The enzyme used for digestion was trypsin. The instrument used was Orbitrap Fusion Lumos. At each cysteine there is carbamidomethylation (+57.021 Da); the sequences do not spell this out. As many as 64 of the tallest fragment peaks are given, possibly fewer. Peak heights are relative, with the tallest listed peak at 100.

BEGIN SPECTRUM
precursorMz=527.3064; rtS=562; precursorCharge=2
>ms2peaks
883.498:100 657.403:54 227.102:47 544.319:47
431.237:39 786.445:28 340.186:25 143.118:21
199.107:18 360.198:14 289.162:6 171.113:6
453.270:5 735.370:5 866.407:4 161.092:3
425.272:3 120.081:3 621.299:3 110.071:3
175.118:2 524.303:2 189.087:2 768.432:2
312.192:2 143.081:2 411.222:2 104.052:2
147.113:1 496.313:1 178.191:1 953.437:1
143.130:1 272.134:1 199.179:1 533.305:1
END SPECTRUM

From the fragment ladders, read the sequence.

In neutral form, the 2+ precursor at m/z 527.3064 has a mass of 1052.598 Da.

From the C-terminus, the y series, with water plus one proton (19.018) as its origin:
y1 175.118: +156.100 = R
y ion 289.162: +114.044 = maybe N, or G + G
y ion 360.198: +71.036 = A
y ion 431.237: +71.039 = A
y ion 544.319: +113.082 = L/I
y ion 657.403: +113.084 = L/I
y ion 786.445: +129.042 = E
y ion 883.498: +97.053 = P
Gap from the last y ion to MH+: 170.11 = a mass that would fit A + V, or G + L/I

Result: <gap 170.11>PELLAA<gap 114.044>R, incomplete where a mass is shown. Each L may be isoleucine.

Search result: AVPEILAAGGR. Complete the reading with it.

170.11 = AV (calculated 170.106)
114.044 = GG (calculated 114.043)
Peptide mass: 1052.598 Da (calculated).

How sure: 0.99
Peak identities: internal AA (143.081) | a2 (143.118) | b2 (171.113) | y1 (175.118) | internal PE-CO (199.107) | internal PE (227.102) | y3-NH3 (272.134) | y3 (289.162) | internal PEI (340.186) | y4 (360.198) | y5 (431.237) | internal PEIL (453.270) | internal PEILA (524.303) | y6 (544.319) | y7 (657.403) | y8-H2O (768.432) | y8 (786.445) | y9 (883.498)